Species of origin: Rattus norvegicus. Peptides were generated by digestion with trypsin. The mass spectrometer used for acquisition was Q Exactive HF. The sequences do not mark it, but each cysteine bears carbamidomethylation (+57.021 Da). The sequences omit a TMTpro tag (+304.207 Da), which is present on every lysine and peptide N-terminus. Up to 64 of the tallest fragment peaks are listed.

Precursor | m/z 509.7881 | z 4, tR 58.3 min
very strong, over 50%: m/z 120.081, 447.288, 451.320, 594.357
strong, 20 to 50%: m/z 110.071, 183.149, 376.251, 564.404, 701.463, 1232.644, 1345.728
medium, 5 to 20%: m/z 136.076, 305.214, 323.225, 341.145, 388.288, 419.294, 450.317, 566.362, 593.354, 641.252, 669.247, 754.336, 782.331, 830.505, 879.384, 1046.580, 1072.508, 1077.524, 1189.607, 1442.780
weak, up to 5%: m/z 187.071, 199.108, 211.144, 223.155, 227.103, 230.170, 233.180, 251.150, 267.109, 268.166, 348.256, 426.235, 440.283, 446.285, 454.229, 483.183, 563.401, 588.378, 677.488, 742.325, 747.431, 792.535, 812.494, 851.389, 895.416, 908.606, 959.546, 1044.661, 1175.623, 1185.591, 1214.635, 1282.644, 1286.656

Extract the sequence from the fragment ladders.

With a charge of 4+, the precursor at m/z 509.7881 amounts to 2035.123 Da as a neutral molecule.

The y series goes from the C-terminus, and its starting value is water plus a proton (19.018):
y1 451.320: +432.302 = K(+304.21)
y2 564.404: +113.084 = L/I
y3 701.463: +137.059 = H
y4 830.505: +129.042 = E
y5 959.546: +129.041 = E
y6 1046.580: +87.034 = S
y7 1175.623: +129.043 = E
y8 1232.644: +57.021 = G
y9 1345.728: +113.084 = L/I
y10 1442.780: +97.052 = P
From the final y ion to the full peptide (MH+): 593.35 = unidentified residues

b series, reading in from the N-terminus, initial value a proton (1.007):
b1 376.251: +375.244 = A with the terminal +304.21
b2 447.288: +71.037 = A
b3 594.357: +147.069 = F

Sequence matched: AAFPLGESEEHIK (theoretical mass 2035.124 Da). Caveat: nothing in these steps tells L from I.

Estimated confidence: confident
Peak annotations:
b_3	594.357
b_2	447.288
Imm-F	120.081
y_1	451.320
y_8	1232.644
y_2	564.404
Imm-H	110.071
y_3	701.463
b_1	376.251
y_9	1345.728
int(PL-CO)	183.149
a_3	566.362
y_10	1442.780
y_6	1046.580
whole tag	305.214
y_4	830.505
a_2	419.294
int(PL)	211.144
y_4-H2O	812.494
y_8-H2O	1214.635
y_5	959.546
a_1	348.256
int(HI)	251.150
int(GE)	187.071
int(EH)	267.109
y_7	1175.623
int(HI-CO)	223.155
int(SEEH)	483.183
int(PLG)	268.166